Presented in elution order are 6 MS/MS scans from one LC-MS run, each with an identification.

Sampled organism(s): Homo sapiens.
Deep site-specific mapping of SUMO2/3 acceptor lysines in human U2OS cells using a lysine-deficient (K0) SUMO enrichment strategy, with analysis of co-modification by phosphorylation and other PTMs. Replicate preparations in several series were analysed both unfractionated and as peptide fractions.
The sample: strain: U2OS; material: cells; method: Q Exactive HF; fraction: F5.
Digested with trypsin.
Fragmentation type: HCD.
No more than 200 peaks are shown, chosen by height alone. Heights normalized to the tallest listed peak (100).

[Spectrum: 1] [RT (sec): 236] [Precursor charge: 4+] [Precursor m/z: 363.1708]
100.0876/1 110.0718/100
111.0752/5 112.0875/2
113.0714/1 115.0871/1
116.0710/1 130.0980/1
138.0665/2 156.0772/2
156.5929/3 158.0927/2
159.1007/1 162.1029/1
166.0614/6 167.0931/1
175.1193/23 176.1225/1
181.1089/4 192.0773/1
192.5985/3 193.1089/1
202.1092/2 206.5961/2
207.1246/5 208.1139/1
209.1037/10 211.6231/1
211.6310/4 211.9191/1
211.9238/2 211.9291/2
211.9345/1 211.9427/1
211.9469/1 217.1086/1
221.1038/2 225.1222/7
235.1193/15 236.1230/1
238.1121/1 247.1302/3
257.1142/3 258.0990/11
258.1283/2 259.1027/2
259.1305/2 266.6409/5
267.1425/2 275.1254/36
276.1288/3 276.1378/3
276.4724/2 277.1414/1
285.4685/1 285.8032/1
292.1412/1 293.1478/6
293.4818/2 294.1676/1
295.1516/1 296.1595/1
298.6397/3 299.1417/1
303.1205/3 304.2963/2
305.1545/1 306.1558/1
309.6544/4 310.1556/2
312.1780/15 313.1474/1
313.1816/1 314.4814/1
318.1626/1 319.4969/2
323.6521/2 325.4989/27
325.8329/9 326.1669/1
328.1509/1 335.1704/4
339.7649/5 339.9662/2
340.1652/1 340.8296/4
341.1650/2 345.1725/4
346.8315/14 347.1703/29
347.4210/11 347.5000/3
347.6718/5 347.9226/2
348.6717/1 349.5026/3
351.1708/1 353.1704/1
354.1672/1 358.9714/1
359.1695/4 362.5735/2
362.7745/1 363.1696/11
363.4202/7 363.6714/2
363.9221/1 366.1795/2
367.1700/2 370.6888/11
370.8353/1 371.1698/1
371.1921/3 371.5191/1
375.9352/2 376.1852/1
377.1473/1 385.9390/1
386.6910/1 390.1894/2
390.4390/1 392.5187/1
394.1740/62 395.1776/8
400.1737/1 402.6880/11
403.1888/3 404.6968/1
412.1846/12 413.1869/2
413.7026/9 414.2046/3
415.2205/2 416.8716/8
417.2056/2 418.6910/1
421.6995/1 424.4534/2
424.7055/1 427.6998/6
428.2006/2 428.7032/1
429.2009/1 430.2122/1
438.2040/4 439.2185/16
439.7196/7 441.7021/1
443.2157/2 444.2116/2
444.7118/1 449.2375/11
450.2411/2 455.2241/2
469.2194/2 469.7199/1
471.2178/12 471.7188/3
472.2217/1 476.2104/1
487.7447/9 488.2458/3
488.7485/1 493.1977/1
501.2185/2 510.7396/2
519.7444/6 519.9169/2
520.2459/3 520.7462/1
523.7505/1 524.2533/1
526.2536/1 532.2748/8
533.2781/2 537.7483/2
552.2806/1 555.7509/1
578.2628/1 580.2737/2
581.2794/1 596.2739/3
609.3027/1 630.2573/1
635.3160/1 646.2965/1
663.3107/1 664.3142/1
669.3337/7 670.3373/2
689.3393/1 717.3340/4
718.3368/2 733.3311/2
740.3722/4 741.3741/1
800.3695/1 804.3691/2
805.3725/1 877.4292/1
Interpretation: HHHPHAHM(ox)HHR
Certainty: secure
Not ruled out: n/a
Modified residues: oxidation on M8
Formula: C61H84N28O13S
Calculated monoisotopic mass: 1448.6493 Da
Intensity explained: 74%
Precursor neutral mass: 1448.654 Da
Peak identities: 110.0718 -> immonium H, 111.0752 -> immonium H+i, 112.0875 -> immonium R-NH3, 138.0665 -> b2(2+), 156.5929 -> y2(2+), 158.0927 -> y1-NH3, 175.1193 -> y1, 176.1225 -> y1+i, 181.1089 -> internal HA-CO, 206.5961 -> b3(2+), 207.1246 -> internal HP-CO, 209.1037 -> internal HA, 225.1222 -> y3(2+), 235.1193 -> internal HP, 236.1230 -> internal HP+i, 247.1302 -> a2, 257.1142 -> b2-H2O, 266.6409 -> y4-CH4SO(2+), 267.1425 -> y4-CH4SO(2+)+i, 275.1254 -> b2, 276.1288 -> b2+i, 285.4685 -> b7(3+), 285.8032 -> b7(3+)+i, 294.1676 -> y2-H2O, 295.1516 -> y2-NH3, 298.6397 -> y4(2+), 299.1417 -> y4(2+)+i, 306.1558 -> internal PHA, 312.1780 -> y2, 313.1816 -> y2+i, 314.4814 -> y7(3+), 323.6521 -> b5(2+), 335.1704 -> y5-CH4SO(2+), 346.8315 -> y8(3+), 347.1703 -> p-CH4SO(4+), 347.4210 -> p-CH4SO(4+)+i, 347.6718 -> p-CH4SO(4+)+2i, 347.9226 -> p-CH4SO(4+)+3i, 359.1695 -> b6(2+), 363.1696 -> p(4+), 363.4202 -> p(4+)+i, 363.6714 -> p(4+)+2i, 363.9221 -> p(4+)+3i, 367.1700 -> y5(2+), 370.6888 -> y6-CH4SO(2+), 371.1921 -> y6-CH4SO(2+)+i, 392.5187 -> y9(3+), 394.1740 -> b3-H2O, 395.1776 -> b3-H2O+i, 402.6880 -> y6(2+), 403.1888 -> y6(2+)+i, 412.1846 -> b3, 413.1869 -> b3+i, 418.6910 -> b7-H2O(2+), 427.6998 -> b7(2+), 428.2006 -> b7(2+)+i, 428.7032 -> b7(2+)+2i, 438.2040 -> y10(3+), 439.2185 -> y7-CH4SO(2+), 439.7196 -> y7-CH4SO(2+)+i, 443.2157 -> internal HPHA, 449.2375 -> y3, 450.2411 -> y3+i, 471.2178 -> y7(2+), 471.7188 -> y7(2+)+i, 472.2217 -> y7(2+)+2i, 487.7447 -> y8-CH4SO(2+), 488.2458 -> y8-CH4SO(2+)+i, 488.7485 -> y8-CH4SO(2+)+2i, 493.1977 -> internal HAHM(ox), 501.2185 -> b8(2+), 519.7444 -> y8(2+), 520.2459 -> y8(2+)+i, 520.7462 -> y8(2+)+2i, 532.2748 -> y4-CH4SO, 533.2781 -> y4-CH4SO+i, 578.2628 -> y4-H2O, 596.2739 -> y4, 646.2965 -> b5, 669.3337 -> y5-CH4SO, 670.3373 -> y5-CH4SO+i, 689.3393 -> a6, 717.3340 -> b6, 718.3368 -> b6+i, 733.3311 -> y5, 740.3722 -> y6-CH4SO, 741.3741 -> y6-CH4SO+i, 804.3691 -> y6, 805.3725 -> y6+i, 877.4292 -> y7-CH4SO

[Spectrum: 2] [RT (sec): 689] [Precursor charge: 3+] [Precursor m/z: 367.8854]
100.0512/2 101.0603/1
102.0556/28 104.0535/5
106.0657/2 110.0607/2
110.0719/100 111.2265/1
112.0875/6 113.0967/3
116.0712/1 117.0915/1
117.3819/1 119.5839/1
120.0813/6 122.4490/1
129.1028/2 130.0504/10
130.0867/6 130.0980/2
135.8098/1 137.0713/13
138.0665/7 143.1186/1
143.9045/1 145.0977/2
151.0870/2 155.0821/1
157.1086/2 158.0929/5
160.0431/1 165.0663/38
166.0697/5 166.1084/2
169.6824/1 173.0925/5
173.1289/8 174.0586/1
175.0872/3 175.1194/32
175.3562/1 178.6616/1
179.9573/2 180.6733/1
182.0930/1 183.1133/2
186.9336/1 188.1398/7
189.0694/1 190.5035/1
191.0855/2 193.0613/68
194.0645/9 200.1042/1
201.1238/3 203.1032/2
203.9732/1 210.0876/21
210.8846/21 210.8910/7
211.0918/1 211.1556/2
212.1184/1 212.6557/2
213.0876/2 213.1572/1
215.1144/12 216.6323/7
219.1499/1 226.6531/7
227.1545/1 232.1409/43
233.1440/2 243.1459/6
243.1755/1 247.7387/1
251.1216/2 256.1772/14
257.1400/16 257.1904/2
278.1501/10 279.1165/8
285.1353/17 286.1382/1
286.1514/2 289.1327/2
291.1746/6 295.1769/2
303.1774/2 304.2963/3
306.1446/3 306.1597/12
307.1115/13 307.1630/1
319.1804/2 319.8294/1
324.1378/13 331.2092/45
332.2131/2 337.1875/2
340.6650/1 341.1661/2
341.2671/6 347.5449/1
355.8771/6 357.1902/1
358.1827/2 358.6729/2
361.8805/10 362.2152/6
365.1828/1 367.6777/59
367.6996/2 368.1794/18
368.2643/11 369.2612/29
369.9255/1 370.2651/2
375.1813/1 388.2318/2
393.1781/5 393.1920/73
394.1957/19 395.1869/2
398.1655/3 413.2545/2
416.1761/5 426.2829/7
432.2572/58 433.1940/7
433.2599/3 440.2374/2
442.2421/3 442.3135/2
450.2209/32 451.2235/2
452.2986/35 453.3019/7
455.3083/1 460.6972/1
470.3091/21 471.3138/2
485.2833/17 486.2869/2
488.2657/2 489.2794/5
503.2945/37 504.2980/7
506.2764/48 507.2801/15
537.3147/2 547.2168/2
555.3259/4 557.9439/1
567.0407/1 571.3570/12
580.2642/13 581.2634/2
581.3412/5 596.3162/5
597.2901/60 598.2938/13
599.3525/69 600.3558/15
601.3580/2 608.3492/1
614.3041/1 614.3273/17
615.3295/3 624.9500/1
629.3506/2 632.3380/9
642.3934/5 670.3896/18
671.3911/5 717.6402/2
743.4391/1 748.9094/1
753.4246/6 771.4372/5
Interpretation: RVLTEATVGR
Certainty: secure
Not ruled out: n/a
Modified residues: none
Formula: C46H84N16O15
Calculated monoisotopic mass: 1100.6302 Da
Intensity explained: 38%
Precursor neutral mass: 1100.634 Da
Peak identities: 102.0556 -> immonium E, 112.0875 -> immonium R-NH3, 120.0813 -> b2-NH3(2+), 157.1086 -> y1-H2O, 158.0929 -> y1-NH3, 166.1084 -> y3(2+), 175.1194 -> y1, 215.1144 -> y2-NH3, 216.6323 -> y4(2+), 226.6531 -> b4-H2O(2+), 227.1545 -> b4-H2O(2+)+i, 232.1409 -> y2, 233.1440 -> y2+i, 243.1459 -> y5-H2O(2+), 256.1772 -> b2, 291.1746 -> b5-H2O(2+), 331.2092 -> y3, 332.2131 -> y3+i, 341.2671 -> a3, 361.8805 -> p-H2O(3+), 362.2152 -> p-H2O(3+)+i, 432.2572 -> y4, 433.2599 -> y4+i, 442.3135 -> a4, 452.2986 -> b4-H2O, 453.3019 -> b4-H2O+i, 470.3091 -> b4, 471.3138 -> b4+i, 485.2833 -> y5-H2O, 486.2869 -> y5-H2O+i, 503.2945 -> y5, 504.2980 -> y5+i, 571.3570 -> a5, 581.3412 -> b5-H2O, 599.3525 -> b5, 600.3558 -> b5+i, 601.3580 -> b5+2i, 614.3273 -> y6-H2O, 615.3295 -> y6-H2O+i, 632.3380 -> y6, 642.3934 -> a6, 670.3896 -> b6, 671.3911 -> b6+i, 743.4391 -> a7, 753.4246 -> b7-H2O, 771.4372 -> b7

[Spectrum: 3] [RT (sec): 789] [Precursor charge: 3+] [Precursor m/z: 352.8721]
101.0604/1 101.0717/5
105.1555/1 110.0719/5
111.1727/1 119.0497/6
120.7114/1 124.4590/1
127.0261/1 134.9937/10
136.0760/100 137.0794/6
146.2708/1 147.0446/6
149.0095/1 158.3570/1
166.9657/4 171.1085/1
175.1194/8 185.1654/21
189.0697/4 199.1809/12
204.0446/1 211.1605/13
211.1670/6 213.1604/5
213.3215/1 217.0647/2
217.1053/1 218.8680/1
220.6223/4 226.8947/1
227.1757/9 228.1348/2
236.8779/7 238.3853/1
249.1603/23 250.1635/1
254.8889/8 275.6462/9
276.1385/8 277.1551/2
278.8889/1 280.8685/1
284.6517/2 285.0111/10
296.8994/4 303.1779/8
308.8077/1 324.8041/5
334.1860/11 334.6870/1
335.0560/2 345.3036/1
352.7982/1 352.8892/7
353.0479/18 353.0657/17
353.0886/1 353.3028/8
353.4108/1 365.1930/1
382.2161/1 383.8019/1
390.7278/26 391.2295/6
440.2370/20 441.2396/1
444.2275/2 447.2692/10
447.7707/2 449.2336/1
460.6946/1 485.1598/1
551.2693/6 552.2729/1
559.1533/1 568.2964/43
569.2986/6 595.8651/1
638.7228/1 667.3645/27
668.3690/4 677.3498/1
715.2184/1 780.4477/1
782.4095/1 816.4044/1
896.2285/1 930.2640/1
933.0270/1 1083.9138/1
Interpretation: YLLVQHQR
Certainty: secure
Not ruled out: n/a
Modified residues: none
Formula: C48H77N15O12
Calculated monoisotopic mass: 1055.5876 Da
Intensity explained: 67%
Precursor neutral mass: 1055.594 Da
Peak identities: 101.0717 -> immonium Q, 110.0719 -> immonium H, 136.0760 -> immonium Y, 137.0794 -> immonium Y+i, 175.1194 -> y1, 185.1654 -> internal LV-CO, 199.1809 -> internal LL-CO, 213.1604 -> internal LV, 220.6223 -> y3(2+), 227.1757 -> internal LL, 228.1348 -> internal VQ, 249.1603 -> a2, 250.1635 -> a2+i, 276.1385 -> y4-NH3(2+), 277.1551 -> b2, 284.6517 -> y4(2+), 303.1779 -> y2, 334.1860 -> y5(2+), 334.6870 -> y5(2+)+i, 365.1930 -> internal VQH, 382.2161 -> y6-NH3(2+), 390.7278 -> y6(2+), 391.2295 -> y6(2+)+i, 440.2370 -> y3, 441.2396 -> y3+i, 447.2692 -> y7(2+), 447.7707 -> y7(2+)+i, 551.2693 -> y4-NH3, 552.2729 -> y4-NH3+i, 568.2964 -> y4, 569.2986 -> y4+i, 667.3645 -> y5, 668.3690 -> y5+i, 780.4477 -> y6

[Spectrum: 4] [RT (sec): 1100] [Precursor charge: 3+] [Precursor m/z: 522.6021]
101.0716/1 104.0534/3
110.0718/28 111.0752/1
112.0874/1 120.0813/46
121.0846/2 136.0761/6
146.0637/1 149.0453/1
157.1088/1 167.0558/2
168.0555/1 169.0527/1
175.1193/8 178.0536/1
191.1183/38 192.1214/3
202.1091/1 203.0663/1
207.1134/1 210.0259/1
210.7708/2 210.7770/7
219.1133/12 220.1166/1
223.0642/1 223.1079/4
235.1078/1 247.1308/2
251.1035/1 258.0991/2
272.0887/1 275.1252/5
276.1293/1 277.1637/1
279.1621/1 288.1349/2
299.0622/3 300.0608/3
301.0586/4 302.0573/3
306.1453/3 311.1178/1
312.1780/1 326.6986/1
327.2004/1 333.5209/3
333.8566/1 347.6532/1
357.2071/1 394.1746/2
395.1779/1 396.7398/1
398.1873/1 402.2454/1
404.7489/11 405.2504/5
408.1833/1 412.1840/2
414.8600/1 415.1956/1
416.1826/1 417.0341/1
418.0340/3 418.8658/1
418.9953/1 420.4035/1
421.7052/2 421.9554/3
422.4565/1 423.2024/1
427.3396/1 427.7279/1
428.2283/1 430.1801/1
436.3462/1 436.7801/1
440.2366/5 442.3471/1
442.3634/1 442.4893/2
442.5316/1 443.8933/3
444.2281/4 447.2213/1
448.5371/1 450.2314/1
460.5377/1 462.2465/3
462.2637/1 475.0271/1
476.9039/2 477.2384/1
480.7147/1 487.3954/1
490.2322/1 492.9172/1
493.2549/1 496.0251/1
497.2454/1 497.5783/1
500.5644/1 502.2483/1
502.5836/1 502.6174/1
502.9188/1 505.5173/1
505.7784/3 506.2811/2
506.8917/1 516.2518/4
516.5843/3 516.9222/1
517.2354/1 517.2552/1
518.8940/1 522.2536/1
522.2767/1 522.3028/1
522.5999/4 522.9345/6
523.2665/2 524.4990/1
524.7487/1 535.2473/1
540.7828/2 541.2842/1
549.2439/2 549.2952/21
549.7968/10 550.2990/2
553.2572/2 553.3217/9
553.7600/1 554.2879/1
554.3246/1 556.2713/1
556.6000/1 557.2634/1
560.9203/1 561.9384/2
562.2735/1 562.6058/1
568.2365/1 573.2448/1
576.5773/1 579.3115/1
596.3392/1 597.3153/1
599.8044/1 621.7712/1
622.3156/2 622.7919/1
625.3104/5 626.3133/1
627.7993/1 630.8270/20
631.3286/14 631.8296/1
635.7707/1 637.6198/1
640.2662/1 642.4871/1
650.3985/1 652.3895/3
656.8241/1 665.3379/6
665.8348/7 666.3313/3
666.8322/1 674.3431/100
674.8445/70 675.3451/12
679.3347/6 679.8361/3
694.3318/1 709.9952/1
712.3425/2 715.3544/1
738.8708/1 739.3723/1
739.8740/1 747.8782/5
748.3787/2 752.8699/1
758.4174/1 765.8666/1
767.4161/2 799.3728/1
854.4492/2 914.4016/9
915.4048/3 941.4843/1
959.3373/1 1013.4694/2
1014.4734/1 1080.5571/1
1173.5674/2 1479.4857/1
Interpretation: AFSYSSDVIQHRR
Certainty: secure
Not ruled out: n/a
Modified residues: none
Formula: C68H104N22O21
Calculated monoisotopic mass: 1564.7746 Da
Intensity explained: 71%
Precursor neutral mass: 1564.784 Da
Peak identities: 101.0716 -> immonium Q, 110.0718 -> immonium H, 111.0752 -> immonium H+i, 112.0874 -> immonium R-NH3, 120.0813 -> immonium F, 121.0846 -> immonium F+i, 136.0761 -> immonium Y, 157.1088 -> y1-H2O, 175.1193 -> y1, 191.1183 -> a2, 192.1214 -> a2+i, 203.0663 -> internal SD, 207.1134 -> internal FS-CO, 219.1133 -> b2, 220.1166 -> b2+i, 223.1079 -> internal SY-CO, 235.1078 -> internal FS, 251.1035 -> internal SY, 288.1349 -> b3-H2O, 306.1453 -> b3, 404.7489 -> y6(2+), 405.2504 -> y6(2+)+i, 462.2637 -> y7(2+), 505.7784 -> y8(2+), 506.2811 -> y8(2+)+i, 522.5999 -> p(3+), 522.9345 -> p(3+)+i, 523.2665 -> p(3+)+2i, 540.7828 -> y9-NH3(2+), 541.2842 -> y9-NH3(2+)+i, 549.2952 -> y9(2+), 549.7968 -> y9(2+)+i, 550.2990 -> y9(2+)+2i, 579.3115 -> y4-NH3, 596.3392 -> y4, 622.3156 -> y10-NH3(2+), 630.8270 -> y10(2+), 631.3286 -> y10(2+)+i, 631.8296 -> y10(2+)+2i, 665.3379 -> y11-H2O(2+), 665.8348 -> y11-NH3(2+), 666.3313 -> y11-NH3(2+)+i, 666.8322 -> y11-NH3(2+)+2i, 674.3431 -> y11(2+), 674.8445 -> y11(2+)+i, 675.3451 -> y11(2+)+2i, 738.8708 -> y12-H2O(2+), 739.3723 -> y12-H2O(2+)+i, 739.8740 -> y12-H2O(2+)+2i, 747.8782 -> y12(2+), 748.3787 -> y12(2+)+i, 1080.5571 -> y9-NH3

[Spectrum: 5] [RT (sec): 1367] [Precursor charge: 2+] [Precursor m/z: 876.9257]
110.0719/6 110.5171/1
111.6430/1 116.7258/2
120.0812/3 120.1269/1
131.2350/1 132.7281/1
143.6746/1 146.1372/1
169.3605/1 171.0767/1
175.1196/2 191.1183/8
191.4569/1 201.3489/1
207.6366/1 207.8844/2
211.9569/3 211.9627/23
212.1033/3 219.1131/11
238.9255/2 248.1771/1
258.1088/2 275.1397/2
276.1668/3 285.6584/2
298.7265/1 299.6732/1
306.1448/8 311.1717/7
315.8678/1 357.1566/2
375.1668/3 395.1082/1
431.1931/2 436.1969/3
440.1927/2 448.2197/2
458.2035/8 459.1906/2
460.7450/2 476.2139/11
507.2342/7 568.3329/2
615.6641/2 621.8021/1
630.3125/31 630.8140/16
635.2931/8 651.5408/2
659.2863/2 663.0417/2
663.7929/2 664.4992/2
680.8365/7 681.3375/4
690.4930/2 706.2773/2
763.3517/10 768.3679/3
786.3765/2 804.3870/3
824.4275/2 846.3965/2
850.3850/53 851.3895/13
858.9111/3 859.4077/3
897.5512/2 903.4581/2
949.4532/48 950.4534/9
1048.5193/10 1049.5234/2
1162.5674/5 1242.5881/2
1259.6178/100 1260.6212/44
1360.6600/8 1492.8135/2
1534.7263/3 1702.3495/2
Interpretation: AFSSTPNVVSQQAC(cam)TR
Certainty: secure
Not ruled out: n/a
Modified residues: carbamidomethylation on C14
Formula: C72H117N23O26S
Calculated monoisotopic mass: 1751.8261 Da
Intensity explained: 79%
Precursor neutral mass: 1751.837 Da
Peak identities: 120.0812 -> immonium F, 175.1196 -> y1, 191.1183 -> a2, 212.1033 -> internal PN, 219.1131 -> b2, 276.1668 -> y2, 306.1448 -> b3, 311.1717 -> internal PNV, 375.1668 -> b4-H2O, 436.1969 -> y3, 476.2139 -> b5-H2O, 507.2342 -> y4, 621.8021 -> y11-NH3(2+), 630.3125 -> y11(2+), 630.8140 -> y11(2+)+i, 635.2931 -> y5, 680.8365 -> y12(2+), 681.3375 -> y12(2+)+i, 763.3517 -> y6, 786.3765 -> b8-H2O, 804.3870 -> b8, 850.3850 -> y7, 851.3895 -> y7+i, 903.4581 -> b9, 949.4532 -> y8, 950.4534 -> y8+i, 1048.5193 -> y9, 1049.5234 -> y9+i, 1162.5674 -> y10, 1242.5881 -> y11-NH3, 1259.6178 -> y11, 1260.6212 -> y11+i, 1360.6600 -> y12, 1534.7263 -> y14

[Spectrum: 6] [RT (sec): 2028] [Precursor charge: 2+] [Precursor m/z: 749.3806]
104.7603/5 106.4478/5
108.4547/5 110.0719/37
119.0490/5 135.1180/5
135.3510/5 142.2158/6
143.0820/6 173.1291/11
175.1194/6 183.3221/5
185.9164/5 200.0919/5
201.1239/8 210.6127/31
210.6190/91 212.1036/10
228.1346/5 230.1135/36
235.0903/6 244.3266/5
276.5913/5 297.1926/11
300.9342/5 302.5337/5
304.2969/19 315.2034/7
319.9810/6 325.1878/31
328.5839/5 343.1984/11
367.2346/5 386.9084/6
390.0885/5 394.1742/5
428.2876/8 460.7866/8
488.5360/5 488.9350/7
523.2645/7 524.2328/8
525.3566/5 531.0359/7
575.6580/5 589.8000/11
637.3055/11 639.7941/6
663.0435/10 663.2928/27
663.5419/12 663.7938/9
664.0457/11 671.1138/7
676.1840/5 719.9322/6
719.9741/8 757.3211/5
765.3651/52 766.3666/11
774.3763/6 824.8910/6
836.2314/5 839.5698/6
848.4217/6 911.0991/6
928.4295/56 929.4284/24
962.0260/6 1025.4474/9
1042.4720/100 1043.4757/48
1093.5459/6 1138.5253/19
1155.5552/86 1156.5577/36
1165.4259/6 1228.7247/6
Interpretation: AASILNYQNNSFR
Certainty: secure
Not ruled out: n/a
Modified residues: none
Formula: C65H100N20O21
Calculated monoisotopic mass: 1496.7372 Da
Intensity explained: 53%
Precursor neutral mass: 1496.747 Da
Peak identities: 143.0820 -> b2, 173.1291 -> internal SI-CO, 175.1194 -> y1, 201.1239 -> internal SI, 212.1036 -> b3-H2O, 228.1346 -> internal LN, 230.1135 -> b3, 315.2034 -> a4, 325.1878 -> b4-H2O, 343.1984 -> b4, 523.2645 -> y4, 637.3055 -> y5, 765.3651 -> y6, 766.3666 -> y6+i, 928.4295 -> y7, 929.4284 -> y7+i, 1025.4474 -> y8-NH3, 1042.4720 -> y8, 1043.4757 -> y8+i, 1138.5253 -> y9-NH3, 1155.5552 -> y9, 1156.5577 -> y9+i